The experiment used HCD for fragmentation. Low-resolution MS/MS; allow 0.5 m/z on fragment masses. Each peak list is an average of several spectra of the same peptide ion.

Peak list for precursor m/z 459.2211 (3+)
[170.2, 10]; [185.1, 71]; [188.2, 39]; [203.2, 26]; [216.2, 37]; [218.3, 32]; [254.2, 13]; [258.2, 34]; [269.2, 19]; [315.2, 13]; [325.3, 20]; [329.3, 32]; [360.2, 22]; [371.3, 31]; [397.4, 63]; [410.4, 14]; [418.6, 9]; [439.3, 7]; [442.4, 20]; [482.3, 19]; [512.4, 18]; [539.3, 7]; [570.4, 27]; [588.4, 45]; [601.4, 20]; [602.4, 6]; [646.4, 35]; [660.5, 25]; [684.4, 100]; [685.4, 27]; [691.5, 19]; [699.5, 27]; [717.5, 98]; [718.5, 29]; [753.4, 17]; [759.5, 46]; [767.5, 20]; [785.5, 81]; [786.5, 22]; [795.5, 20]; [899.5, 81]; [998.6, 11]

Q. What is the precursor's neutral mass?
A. The m/z less the proton mass (1.00728), all multiplied by 3, is 1374.641 Da.

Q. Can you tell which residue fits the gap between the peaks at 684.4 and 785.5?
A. Difference 101.1, in line with threonine (T) (residue mass 101.0).

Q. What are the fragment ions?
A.
y3 397.4
y4 512.4
y6 684.4
y7 785.5
y8 899.5
y9 998.6
y7-H2O 767.5
b3-H2O 360.2
a2 203.2
y6 13C 685.4
y7 13C 786.5

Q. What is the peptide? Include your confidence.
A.
#1 ETFVNTDGDLHK | confident, 99%

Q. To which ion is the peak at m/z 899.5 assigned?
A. The signal at m/z 899.5 is annotated y8: the last 8 residues (NTDGDLHK), charge 1+.